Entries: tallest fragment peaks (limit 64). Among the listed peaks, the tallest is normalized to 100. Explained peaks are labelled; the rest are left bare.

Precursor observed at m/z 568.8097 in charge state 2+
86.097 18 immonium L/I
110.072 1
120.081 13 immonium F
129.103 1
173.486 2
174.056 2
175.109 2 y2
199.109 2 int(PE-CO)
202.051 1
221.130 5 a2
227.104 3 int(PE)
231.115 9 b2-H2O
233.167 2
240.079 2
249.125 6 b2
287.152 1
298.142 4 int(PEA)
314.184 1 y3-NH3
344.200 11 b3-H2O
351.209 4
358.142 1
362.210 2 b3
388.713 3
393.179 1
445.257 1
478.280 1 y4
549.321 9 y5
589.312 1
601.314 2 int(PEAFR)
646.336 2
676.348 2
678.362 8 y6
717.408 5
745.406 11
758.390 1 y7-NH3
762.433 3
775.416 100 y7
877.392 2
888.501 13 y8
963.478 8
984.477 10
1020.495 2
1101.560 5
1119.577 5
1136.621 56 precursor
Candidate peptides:
- FTIPEAFRGV, high
Modified residues: none
Monoisotopic mass: 1135.6026 Da
From protein: Chloride intracellular channel protein 1 (CLIC1, O00299)
Residues the ladder does not order: F1-T2, F7-R8, G9-V10

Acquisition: The sample analysed here came from Homo sapiens. Conditions of this sample: run type: fraction series; strain: SK-N-MC expressing HLA-A*02:01; material: cells; health: Ewing sarcoma; treatment: untreated; extract: HLA class I peptides (bb7.2 immunoprecipitation); fraction: 1. No protease step here; the peptides were measured undigested. The data come from Orbitrap Fusion.